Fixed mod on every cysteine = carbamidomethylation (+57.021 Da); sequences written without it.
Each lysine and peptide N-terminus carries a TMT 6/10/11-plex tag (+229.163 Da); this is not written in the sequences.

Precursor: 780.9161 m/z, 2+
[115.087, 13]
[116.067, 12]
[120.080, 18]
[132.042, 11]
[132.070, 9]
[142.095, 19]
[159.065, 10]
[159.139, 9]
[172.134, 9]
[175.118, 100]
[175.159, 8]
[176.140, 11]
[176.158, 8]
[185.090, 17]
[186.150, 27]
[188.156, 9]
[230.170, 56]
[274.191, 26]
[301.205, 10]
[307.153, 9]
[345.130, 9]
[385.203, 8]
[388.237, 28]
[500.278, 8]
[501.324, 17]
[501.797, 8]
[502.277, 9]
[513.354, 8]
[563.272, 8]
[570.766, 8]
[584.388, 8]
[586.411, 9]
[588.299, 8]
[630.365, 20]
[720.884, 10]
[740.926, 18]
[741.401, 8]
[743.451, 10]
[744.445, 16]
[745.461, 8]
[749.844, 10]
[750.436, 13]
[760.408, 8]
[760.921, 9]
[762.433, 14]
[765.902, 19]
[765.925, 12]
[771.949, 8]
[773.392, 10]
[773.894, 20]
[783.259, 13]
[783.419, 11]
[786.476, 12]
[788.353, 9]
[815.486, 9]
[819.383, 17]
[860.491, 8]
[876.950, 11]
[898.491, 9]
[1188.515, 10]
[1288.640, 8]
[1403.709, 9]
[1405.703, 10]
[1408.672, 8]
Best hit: SALELACSPEVR
Assignment confidence: high
Mods: only the fixed ones
Chemical formula: C63[13C]4H114N17[15N]O22S
Theoretical neutral mass: 1559.8180 Da
Intensity explained: 30%
Bond coverage: 7 of 11
Protein match: ANK_REP_REGION domain-containing protein (HaLaN_07701, A0A699YPM0)
Position in protein: 32-43
Residues the ladder does not order: S1-A2, A6-S8, P9-E10
Fragment ions: 175.12 (y1), 230.17 (intact tag), 274.19 (y2), 388.24 (b2), 500.28 (y4), 501.32 (b3), 630.37 (b4), 743.45 (b5)

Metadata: Sample details: organism: Haematococcus pluvialis; material: extracellular vesicles from culture medium; treatment: high light (350 µmol/m2/s) and sodium acetate (45 mM) stress; extract: exosome protein extraction kit, tryptic peptides; method: TMT labelling, HPLC fractionation, LC-MS/MS. Cleavage enzyme: trypsin.